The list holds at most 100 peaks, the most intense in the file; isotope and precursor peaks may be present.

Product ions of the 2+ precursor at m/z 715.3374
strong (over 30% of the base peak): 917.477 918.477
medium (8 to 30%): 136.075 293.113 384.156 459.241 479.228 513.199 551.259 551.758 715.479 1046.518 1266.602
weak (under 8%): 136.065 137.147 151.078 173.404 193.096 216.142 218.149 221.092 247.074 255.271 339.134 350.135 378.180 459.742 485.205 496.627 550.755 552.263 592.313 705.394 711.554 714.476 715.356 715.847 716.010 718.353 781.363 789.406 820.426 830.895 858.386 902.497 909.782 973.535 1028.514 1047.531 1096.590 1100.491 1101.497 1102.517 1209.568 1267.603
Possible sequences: {"YGYQ[+0.9840]PDIITC[+57.0215]AK": "99%"}
Mods: deamidation on Q4 and carbamidomethylation on C10 | Formula: C64H96N14O21S | Monoisotopic mass: 1428.6595 Da | Share of listed intensity explained: 66% | Organism: Ferrimicrobium acidiphilum | Precursor neutral mass: 1428.660 Da | Stretches of unproven order: A11-K12
Fragment annotation:
- 136.08: Imm-Y
- 193.10: a2
- 218.15: y2
- 221.09: b2
- 293.11: YQ[+0.9840] internal
- 350.14: GYQ[+0.9840] internal
- 378.18: y3
- 384.16: b3
- 459.24: y8++
- 459.74: y8++ isotope
- 479.23: y4
- 485.21: a4
- 513.20: b4
- 592.31: y5
- 705.39: y6
- 820.43: y7
- 917.48: y8
- 918.48: y8 isotope
- 1028.51: y9-H2O
- 1046.52: y9
- 1266.60: y11
- 1267.60: y11 isotope

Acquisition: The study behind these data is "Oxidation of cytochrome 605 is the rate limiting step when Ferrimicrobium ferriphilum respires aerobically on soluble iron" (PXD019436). organism=Ferrimicrobium acidiphilum DSM 19497. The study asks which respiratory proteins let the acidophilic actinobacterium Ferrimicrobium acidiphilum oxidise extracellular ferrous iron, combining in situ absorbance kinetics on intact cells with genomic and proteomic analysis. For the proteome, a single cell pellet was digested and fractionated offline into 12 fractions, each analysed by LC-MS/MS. The sample: strain: DSM 19497; material: cells. Cleaved with trypsin. The spectra come from Orbitrap Fusion, and fragmentation was by HCD.